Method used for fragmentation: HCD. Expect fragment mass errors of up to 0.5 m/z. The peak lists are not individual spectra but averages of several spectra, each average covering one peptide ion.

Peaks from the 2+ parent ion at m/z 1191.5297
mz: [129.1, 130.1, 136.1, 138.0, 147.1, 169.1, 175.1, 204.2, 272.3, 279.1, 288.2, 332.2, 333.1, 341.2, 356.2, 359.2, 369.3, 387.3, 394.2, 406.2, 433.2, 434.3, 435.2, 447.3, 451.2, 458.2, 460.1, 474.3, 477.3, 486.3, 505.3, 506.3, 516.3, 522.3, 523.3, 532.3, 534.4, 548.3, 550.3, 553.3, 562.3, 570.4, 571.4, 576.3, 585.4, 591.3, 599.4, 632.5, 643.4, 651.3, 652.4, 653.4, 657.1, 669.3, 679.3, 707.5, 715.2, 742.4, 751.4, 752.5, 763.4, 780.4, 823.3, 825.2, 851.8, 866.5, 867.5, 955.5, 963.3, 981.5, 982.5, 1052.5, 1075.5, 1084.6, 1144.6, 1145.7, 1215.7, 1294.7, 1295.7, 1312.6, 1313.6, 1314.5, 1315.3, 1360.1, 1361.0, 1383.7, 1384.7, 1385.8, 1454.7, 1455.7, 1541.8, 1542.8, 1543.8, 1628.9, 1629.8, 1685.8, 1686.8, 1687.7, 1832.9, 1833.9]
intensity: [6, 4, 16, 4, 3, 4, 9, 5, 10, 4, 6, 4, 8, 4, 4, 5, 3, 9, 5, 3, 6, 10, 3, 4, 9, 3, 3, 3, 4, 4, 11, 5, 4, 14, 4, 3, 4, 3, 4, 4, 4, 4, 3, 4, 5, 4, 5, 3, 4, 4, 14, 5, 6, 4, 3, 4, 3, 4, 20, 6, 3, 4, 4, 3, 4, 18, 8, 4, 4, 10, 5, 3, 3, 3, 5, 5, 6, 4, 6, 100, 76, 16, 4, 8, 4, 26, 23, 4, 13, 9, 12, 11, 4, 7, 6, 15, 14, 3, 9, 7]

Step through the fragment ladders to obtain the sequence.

In neutral form, the 2+ precursor at m/z 1191.5297 has a mass of 2381.045 Da.

Series: y; read from: C-terminus; start: water plus a proton (19.018):
y1 175.1: +156.1 = R
y3 333.1: +158.0 = maybe A + S, or G + T; order not shown
y4 434.3: +101.2 = T
y5 505.3: +71.0 = A
y6 652.4: +147.1 = F
y7 751.4: +99.0 = V
y8 866.5: +115.1 = D
y9 981.5: +115.0 = D
y10 1144.6: +163.1 = Y
y11 1215.7: +71.1 = A
y12 1312.6: +96.9 = P
y13 1383.7: +71.1 = A
y14 1454.7: +71.0 = A
y15 1541.8: +87.1 = S
y16 1628.9: +87.1 = S
y17 1685.8: +56.9 = G
y18 1832.9: +147.1 = F
Step from the last y ion to MH+: 549.2 = unidentified residues

b ladder from the N-terminus, baseline proton = 1.007:
b2 279.1: +278.1 = maybe D + Y, or F + M, or M + M(+15.99); order not shown
b3 394.2: +115.1 = D
b4 451.2: +57.0 = G
b5 550.3: +99.1 = V

From these steps alone: [278.1]DGVFGSSAAPAYDDVFAT[158.0]R.

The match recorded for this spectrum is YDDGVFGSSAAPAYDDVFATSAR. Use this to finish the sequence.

YD weighs 278.090, for the gap of 278.1.
SA weighs 158.069, for the gap of 158.0.
Peptide mass: 2381.045 Da (calculated).

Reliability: almost certain, 99%
Annotated peaks: 175.1 (y1), 333.1 (y3), 434.3 (y4), 505.3 (y5), 652.4 (y6), 751.4 (y7), 866.5 (y8), 981.5 (y9), 1144.6 (y10), 1215.7 (y11), 1312.6 (y12), 1383.7 (y13), 1454.7 (y14), 1541.8 (y15), 1628.9 (y16), 1685.8 (y17), 1832.9 (y18), 279.1 (b2), 394.2 (b3), 451.2 (b4), 550.3 (b5), 1294.7 (y12-H2O), 1295.7 (y12-NH3), 433.2 (b4-H2O), 532.3 (b5-H2O), 679.3 (b6-H2O), 823.3 (b8-H2O), 522.3 (a5), 669.3 (a6), 435.2 (y4 M+1), 506.3 (y5 M+1), 653.4 (y6 M+1), 752.5 (y7 M+1), 867.5 (y8 M+1), 982.5 (y9 M+1), 1313.6 (y12 M+1), 1384.7 (y13 M+1), 1455.7 (y14 M+1), 1542.8 (y15 M+1), 1629.8 (y16 M+1), 1686.8 (y17 M+1), 1833.9 (y18 M+1)